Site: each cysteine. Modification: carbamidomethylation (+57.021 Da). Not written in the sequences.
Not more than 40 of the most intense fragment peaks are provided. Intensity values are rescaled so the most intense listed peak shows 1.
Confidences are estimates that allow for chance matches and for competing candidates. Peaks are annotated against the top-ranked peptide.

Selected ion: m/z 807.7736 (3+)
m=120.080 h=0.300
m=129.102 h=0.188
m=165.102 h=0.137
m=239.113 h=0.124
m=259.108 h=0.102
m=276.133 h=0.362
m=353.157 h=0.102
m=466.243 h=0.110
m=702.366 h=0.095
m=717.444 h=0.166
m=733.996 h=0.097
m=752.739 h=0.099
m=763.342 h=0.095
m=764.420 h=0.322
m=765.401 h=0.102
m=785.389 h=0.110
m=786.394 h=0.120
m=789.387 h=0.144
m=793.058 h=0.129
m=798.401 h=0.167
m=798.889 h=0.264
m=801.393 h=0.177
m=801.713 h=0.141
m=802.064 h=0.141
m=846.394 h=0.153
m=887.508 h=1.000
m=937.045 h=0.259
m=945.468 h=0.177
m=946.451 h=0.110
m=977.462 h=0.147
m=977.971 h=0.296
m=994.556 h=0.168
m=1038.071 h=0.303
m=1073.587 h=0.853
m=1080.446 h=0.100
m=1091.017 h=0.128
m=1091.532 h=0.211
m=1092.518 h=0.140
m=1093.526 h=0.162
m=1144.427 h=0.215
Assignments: {"120.08": "imm(F)", "129.10": "y1-H2O", "259.11": "b2-NH3", "276.13": "b2", "717.44": "y13^2+", "887.51": "y16^2+", "937.05": "y17^2+", "994.56": "y18^2+", "1038.07": "y19^2+", "1073.59": "y20^2+"}
Hits: {"FQASDVPQDGLLLHGPFARKPK": 0.90}
PTMs: none | Chemical formula: C111H173N31O30 | Monoisotopic mass: 2420.2965 Da | Error: +1.0 ppm | Intensity explained: 45% | Bond coverage: 6 of 21

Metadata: The data were collected using HCD fragmentation. Material: synthetic peptides.